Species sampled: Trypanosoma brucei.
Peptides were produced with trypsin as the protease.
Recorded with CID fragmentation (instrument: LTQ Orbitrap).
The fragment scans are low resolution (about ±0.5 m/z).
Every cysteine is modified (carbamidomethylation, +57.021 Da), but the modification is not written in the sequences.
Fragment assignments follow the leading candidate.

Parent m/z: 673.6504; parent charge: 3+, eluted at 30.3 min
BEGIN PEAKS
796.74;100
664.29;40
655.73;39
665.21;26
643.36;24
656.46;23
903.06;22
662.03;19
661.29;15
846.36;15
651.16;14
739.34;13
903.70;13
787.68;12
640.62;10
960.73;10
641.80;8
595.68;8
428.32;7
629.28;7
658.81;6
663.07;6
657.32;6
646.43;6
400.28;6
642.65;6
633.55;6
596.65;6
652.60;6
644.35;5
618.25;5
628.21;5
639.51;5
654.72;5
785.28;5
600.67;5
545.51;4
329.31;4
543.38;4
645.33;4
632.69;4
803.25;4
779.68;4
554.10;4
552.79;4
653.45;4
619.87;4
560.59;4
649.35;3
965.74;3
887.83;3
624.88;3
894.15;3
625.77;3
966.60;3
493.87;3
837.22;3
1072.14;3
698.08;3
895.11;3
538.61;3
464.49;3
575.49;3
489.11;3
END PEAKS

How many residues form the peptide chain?
It contains 19 residues.

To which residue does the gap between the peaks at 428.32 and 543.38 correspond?
The gap comes to 115.06. The residue that fits is aspartate (D), residue mass 115.03.

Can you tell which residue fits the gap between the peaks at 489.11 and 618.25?
gap=129.14; residue=glutamate (E); residue mass=129.04

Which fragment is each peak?
428.32  b_4
489.11  y_5
543.38  b_5
618.25  y_6
640.62  y_18+++
651.16  b_12++
739.34  y_14++
787.68  y_15-H2O++ or y_15-NH3++
796.74  y_15++
846.36  y_16++
903.06  y_17++
960.73  y_18++

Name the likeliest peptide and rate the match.
- VDNVDTADNTRVTEGDAAR (prob. 99%)

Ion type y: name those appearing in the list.
y5, y6, y14, y15, y16, y17 and y18.